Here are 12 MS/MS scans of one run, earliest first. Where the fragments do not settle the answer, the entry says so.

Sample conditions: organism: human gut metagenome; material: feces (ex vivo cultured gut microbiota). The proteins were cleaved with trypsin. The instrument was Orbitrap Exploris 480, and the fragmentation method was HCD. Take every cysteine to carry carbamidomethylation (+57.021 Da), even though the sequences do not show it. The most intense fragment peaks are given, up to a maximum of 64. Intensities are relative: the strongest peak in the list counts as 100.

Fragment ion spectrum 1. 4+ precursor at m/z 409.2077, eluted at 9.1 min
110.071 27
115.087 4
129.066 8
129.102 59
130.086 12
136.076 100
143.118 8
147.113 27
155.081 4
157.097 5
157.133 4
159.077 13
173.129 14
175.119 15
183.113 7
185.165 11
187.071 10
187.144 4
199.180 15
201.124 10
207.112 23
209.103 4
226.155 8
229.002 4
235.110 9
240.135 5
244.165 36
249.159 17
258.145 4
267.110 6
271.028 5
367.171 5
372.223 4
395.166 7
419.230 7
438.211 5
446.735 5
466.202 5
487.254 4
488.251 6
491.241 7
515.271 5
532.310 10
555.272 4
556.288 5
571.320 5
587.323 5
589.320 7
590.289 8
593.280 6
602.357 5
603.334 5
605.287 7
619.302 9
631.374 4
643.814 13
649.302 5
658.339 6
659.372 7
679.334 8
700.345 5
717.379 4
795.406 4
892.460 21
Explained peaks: 147.113: y1 +K, 244.165: y2 +P, 372.223: y3 +Q, 571.320: y5 +AQ, 795.406: y7 +HS, 892.460: y8 +P, 446.735: y8(2+), 643.814: y12(2+), 679.334: y13(2+) +A, 605.287: b6, 129.102: y1-H2O, 130.086: y1-NH3, 226.155: y2-H2O, 249.159: a2, 129.066: internal-AG, 159.077: internal-SA, 267.110: internal-EH, 395.166: internal-GAEH, 649.302: internal-PHSAQQ, 110.071: H immonium, 136.076: Y immonium
Rank 1: IYAGAEHPHSAQQPK [99%]

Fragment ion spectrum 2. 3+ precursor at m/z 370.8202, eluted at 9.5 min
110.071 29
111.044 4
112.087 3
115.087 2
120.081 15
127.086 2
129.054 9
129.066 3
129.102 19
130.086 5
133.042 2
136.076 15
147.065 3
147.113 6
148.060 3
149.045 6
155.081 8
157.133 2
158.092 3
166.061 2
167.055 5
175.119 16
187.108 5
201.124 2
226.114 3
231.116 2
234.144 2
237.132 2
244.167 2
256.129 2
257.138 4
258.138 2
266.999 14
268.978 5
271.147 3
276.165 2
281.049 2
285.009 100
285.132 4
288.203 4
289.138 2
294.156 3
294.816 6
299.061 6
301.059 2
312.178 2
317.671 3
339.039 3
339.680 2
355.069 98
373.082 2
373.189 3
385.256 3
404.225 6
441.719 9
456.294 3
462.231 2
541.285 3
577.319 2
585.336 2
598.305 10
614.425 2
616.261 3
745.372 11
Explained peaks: 175.119: y1 +R, 312.178: y2 +H, 616.261: y5 +GSC, 158.092: y1-NH3, 155.081: b2-CH4SO, 110.071: H immonium, 112.087: R-NH3 immonium, 120.081: F immonium, 133.042: C(cam) immonium
Rank 1: M[+15.9949]AEFGSCHR [90%]
Looks chimeric with: AGVHFGHQTR/3 at m/z 370.52, with 129.066: b2, 276.165: y2, 404.225: y3, 541.285: y4, 598.305: y5, 745.372: y6

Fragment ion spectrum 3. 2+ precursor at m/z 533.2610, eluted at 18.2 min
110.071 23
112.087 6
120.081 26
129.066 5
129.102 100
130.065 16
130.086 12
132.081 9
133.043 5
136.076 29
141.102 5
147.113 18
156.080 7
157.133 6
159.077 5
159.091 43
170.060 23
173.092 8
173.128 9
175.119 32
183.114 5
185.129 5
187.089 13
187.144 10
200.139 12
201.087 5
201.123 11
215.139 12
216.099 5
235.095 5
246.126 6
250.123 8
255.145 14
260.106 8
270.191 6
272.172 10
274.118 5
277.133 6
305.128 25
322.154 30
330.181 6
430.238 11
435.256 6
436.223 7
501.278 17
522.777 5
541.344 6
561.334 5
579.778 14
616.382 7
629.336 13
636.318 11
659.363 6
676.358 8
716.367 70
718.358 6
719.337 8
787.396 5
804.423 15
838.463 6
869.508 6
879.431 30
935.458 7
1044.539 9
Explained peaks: 175.119: y1 +R, 272.172: y2 +P, 430.238: y4 +GT, 501.278: y5 +A, 629.336: y6 +Q, 716.367: y7 +S, 879.431: y8 +Y, 255.145: y2-NH3, 322.154: a2, 112.087: R-NH3 immonium, 136.076: Y immonium, 159.091: W immonium
Rank 1: WYSQAGTPR [99%]

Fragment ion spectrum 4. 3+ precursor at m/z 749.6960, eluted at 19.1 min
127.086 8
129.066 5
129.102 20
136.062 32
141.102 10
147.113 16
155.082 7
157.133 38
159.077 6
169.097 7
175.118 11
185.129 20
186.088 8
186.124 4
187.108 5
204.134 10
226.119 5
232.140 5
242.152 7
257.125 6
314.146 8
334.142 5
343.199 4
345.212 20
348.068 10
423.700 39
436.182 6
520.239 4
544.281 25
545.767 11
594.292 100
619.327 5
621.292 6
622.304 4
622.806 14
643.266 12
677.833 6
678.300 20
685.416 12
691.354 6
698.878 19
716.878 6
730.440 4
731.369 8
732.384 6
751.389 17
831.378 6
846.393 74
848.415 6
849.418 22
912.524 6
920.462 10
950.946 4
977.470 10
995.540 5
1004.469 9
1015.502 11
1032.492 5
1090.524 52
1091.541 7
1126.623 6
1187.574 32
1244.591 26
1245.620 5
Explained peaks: 147.113: y1 +K, 204.134: y2 +G, 520.239: y5 +NSD, 621.292: y6 +T, 678.300: y7 +G, 846.393: y9 +PA, 423.700: y9(2+), 1004.469: y11 +SA, 185.129: b2 +AL, 242.152: b3 +G, 343.199: b4 +T, 1015.502: b11, 622.304: b13(2+) +ID, 129.102: y1-H2O, 186.124: y2-H2O, 187.108: y2-NH3, 157.133: a2, 226.119: internal-PAG
Rank 1: ALGTGVDKSGEIDSAPAGTNSDGK [90%]

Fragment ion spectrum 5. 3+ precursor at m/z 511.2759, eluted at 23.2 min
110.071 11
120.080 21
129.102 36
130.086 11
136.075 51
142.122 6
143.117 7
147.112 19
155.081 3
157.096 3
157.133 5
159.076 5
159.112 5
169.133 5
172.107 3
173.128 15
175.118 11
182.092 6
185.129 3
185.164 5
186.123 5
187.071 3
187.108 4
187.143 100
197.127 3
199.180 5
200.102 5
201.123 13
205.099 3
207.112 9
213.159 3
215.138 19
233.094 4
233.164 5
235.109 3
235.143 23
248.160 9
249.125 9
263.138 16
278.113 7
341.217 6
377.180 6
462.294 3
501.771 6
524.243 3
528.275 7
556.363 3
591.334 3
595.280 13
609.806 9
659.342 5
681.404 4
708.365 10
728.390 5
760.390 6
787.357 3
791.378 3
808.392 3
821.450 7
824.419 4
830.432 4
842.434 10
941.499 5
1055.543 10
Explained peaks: 147.112: y1 +K, 248.160: y2 +T, 462.294: y4 +TL, 591.334: y5 +E, 728.390: y6 +H, 842.434: y7 +N, 1055.543: y9 +NV, 528.275: y9(2+), 609.806: y10(2+) +Y, 659.342: y11(2+) +V, 215.138: b2 +TI, 129.102: y1-H2O, 130.086: y1-NH3, 824.419: y7-H2O, 197.127: b2-H2O, 187.143: a2, 185.164: internal-IV-CO, 213.159: internal-IV, 235.143: internal-VY-CO, 263.138: internal-VY, 278.113: internal-YN, 377.180: internal-VYN, 110.071: H immonium, 136.075: Y immonium
Rank 1: TIVYNVNHETLTK [99%]

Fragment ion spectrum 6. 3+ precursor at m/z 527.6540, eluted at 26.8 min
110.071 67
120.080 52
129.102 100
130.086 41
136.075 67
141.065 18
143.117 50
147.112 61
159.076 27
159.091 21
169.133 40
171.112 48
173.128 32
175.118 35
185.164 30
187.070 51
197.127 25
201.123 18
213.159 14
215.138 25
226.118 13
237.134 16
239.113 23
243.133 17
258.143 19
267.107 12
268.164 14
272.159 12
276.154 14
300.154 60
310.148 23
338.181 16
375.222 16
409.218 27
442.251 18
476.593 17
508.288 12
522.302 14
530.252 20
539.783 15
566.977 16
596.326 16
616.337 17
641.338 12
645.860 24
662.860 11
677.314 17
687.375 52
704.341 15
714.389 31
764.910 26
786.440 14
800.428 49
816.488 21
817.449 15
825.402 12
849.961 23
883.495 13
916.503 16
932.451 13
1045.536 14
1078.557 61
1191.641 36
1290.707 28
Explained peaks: 147.112: y1 +K, 816.488: y7, 129.102: y1-H2O, 130.086: y1-NH3, 197.127: b4-NH3(2+)
Rank 1: KLAPQQVSAEILRK [60%]
Looks chimeric with: LGELVATHVIPRPHTDVEK/4 at m/z 528.55, with 171.112: b2, 276.154: y2, 300.154: b3, 375.222: y3, 1078.557: y9, 1191.641: y10

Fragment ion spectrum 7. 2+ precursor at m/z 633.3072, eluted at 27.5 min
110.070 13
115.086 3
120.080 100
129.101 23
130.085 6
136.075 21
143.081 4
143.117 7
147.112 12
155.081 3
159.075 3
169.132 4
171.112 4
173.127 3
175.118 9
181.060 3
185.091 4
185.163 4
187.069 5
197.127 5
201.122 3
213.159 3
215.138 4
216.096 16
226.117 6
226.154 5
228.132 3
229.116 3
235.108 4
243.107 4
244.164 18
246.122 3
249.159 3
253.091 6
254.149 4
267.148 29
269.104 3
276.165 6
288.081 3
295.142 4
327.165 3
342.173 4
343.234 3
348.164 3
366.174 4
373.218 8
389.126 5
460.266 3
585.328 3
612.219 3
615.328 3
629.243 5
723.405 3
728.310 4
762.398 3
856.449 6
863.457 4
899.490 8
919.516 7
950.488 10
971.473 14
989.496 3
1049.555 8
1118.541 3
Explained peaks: 147.112: y1 +K, 244.164: y2 +P, 343.234: y3 +V, 585.328: y5 +NQ, 856.449: y8 +GDV, 971.473: y9 +D, 1118.541: y10 +F, 295.142: b2 +FF, 129.101: y1-H2O, 130.085: y1-NH3, 226.154: y2-H2O, 267.148: a2, 169.132: internal-VP-CO, 197.127: internal-VP, 228.132: internal-QV, 243.107: internal-NQ, 288.081: internal-DGD, 342.173: internal-VNQ, 120.080: F immonium
Rank 1: FFDGDVNQVPK [90%]

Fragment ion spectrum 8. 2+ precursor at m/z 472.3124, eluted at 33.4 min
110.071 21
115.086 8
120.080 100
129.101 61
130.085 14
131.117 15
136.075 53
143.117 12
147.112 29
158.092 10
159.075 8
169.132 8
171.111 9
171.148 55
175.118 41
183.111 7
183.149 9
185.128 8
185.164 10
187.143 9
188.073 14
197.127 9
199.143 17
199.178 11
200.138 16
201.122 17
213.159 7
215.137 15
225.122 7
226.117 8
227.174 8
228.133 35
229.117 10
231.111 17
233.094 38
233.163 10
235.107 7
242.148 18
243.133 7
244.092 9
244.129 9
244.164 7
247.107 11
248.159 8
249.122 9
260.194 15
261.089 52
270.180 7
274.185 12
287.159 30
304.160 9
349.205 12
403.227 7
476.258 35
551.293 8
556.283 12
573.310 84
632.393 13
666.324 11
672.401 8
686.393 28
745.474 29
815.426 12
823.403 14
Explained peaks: 147.112: y1 +K, 248.159: y2 +T, 349.205: y3 +T, 632.393: y6 +GLI, 745.474: y7 +L, 199.143: b2 +VV, 129.101: y1-H2O, 130.085: y1-NH3, 171.148: a2
Rank 1: VVLGLITTK [90%]

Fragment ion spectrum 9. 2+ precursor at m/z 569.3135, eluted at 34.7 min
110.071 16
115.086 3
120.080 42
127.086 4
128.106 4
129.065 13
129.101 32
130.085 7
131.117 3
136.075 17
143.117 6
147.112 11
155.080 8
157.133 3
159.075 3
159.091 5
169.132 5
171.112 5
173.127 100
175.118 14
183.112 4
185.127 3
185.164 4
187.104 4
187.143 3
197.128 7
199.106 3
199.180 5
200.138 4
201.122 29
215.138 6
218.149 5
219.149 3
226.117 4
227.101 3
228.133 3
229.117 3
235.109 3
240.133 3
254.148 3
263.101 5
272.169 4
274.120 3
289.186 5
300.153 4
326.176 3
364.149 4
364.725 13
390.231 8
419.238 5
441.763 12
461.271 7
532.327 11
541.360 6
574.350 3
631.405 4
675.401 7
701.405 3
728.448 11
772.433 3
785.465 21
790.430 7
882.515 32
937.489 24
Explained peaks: 147.112: y1 +K, 218.149: y2 +A, 289.186: y3 +A, 390.231: y4 +T, 461.271: y5 +A, 574.350: y6 +L, 675.401: y7 +T, 790.430: y8 +D, 937.489: y9 +F, 201.122: b2 +TV, 129.101: y1-H2O, 130.085: y1-NH3, 200.138: y2-H2O, 183.112: b2-H2O, 173.127: a2, 157.133: internal-LA-CO, 185.127: internal-LA, 187.143: internal-TL-CO, 197.128: internal-TL-H2O, 215.138: internal-TL, 235.109: internal-FD-CO, 263.101: internal-FD, 364.149: internal-FDT, 120.080: F immonium
Rank 1: TVFDTLATAAK [99%]

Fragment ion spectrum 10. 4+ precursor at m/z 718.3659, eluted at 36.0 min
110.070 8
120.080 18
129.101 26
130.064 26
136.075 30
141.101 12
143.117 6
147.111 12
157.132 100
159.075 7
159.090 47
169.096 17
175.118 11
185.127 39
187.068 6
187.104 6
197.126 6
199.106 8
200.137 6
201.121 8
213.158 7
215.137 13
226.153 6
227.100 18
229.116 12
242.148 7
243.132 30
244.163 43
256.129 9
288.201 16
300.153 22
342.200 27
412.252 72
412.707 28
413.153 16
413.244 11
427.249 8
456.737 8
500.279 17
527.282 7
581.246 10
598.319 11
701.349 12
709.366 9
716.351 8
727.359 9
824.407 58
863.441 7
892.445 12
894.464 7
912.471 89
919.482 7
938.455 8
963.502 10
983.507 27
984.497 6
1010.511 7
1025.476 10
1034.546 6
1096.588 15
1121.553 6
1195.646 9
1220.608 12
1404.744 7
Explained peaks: 147.111: y1 +K, 244.163: y2 +P, 412.252: y4 +PA, 598.319: y6 +AD, 727.359: y7 +E, 824.407: y8 +P, 412.707: y8(2+), 938.455: y9 +N, 1025.476: y10 +S, 185.127: b2 +AI, 300.153: b3 +D, 527.282: b6 +AGV, 1404.744: b14, 129.101: y1-H2O, 226.153: y2-H2O, 157.132: a2, 141.101: internal-PA-CO, 159.075: internal-AS, 169.096: internal-PA, 187.068: internal-DA, 197.126: internal-VP, 199.106: internal-PE-CO, 201.121: internal-ID-CO, 227.100: internal-PE, 229.116: internal-ID, 256.129: internal-PAS, 110.070: H immonium, 159.090: W immonium
Rank 1: AIDAGVDAIHKVDVPASWSNPEADPAPK [90%]

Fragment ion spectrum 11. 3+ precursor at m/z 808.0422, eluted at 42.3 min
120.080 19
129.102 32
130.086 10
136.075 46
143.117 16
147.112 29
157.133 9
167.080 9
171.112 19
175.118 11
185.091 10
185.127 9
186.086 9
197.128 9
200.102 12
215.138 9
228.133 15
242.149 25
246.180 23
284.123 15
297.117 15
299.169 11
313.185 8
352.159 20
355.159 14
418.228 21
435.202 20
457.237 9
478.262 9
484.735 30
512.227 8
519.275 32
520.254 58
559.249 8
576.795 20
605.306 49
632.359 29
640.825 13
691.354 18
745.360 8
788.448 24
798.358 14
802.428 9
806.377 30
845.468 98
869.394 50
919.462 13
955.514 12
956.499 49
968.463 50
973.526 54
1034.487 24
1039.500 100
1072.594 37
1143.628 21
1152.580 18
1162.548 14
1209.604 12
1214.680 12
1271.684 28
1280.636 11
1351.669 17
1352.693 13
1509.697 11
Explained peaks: 175.118: y1 +R, 691.354: y6, 806.377: y7 +D, 919.462: y8 +I, 1034.487: y9 +D, 1162.548: y10 +Q, 1509.697: y13 +PSY, 559.249: b5, 297.117: b3-H2O, 136.075: Y immonium
Rank 1: EQGMIPADAPSYQDIDACLTAR [90%]

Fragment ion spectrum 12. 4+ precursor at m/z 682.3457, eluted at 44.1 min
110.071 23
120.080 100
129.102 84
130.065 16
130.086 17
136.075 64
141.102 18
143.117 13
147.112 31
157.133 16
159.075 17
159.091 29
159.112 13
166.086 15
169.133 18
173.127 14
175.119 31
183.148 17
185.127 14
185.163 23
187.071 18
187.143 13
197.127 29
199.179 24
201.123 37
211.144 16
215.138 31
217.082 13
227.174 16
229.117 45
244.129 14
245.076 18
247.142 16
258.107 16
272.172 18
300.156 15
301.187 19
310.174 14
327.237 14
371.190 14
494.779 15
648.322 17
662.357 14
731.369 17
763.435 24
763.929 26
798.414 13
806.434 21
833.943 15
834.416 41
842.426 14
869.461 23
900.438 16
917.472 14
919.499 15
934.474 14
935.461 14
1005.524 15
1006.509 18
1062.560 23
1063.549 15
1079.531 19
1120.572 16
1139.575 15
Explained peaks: 147.112: y1 +K, 310.174: y2 +Y, 806.434: y7, 798.414: y14(2+), 833.943: y15(2+) +A, 869.461: y16(2+) +A, 229.117: b2 +ID, 300.156: b3 +A, 371.190: b4 +A, 129.102: y1-H2O, 130.086: y1-NH3, 917.472: y8-NH3, 201.123: a2, 258.107: internal-DAA, 120.080: F immonium, 136.075: Y immonium
Rank 1: IDAAFQDEVAASEGFLKQPVGKDYK [90%]